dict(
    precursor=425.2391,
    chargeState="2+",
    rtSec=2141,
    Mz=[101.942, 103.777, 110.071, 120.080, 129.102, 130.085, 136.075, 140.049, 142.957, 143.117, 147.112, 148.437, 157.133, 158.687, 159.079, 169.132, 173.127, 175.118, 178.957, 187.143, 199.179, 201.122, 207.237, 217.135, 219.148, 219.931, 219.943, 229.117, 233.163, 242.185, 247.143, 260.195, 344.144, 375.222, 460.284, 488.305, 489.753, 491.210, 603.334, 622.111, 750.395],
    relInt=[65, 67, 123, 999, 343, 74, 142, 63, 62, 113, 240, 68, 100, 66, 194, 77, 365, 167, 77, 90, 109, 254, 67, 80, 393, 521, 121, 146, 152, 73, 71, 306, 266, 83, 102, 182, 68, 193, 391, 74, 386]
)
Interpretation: VFDIN[+0.9840]LK [0.99]
Elemental formula: C40H64N8O12; Bond coverage: 6 of 6; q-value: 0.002; Protein: Myeloid cell nuclear differentiation antigen (MNDA, P41218); Protein positions: 251-257; Neutral mass: 848.464 Da; Residues whose order the peaks leave open: none
Assignments:
120.080	imm(F)
129.102	y1-H2O+
130.085	y1-NH3+
147.112	y1+
201.122	int(DI-CO)
219.148	a2+
229.117	int(DI)
242.185	y2-H2O+
247.143	b2+
260.195	y2+
344.144	int(DIN[+0.9840])
375.222	y3+
488.305	y4+
491.210	int(FDIN[+0.9840])
603.334	y5+
750.395	y6+

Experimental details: Origin (species): Homo sapiens. The sample: material: ancient dental calculus. Digestion enzyme: trypsin.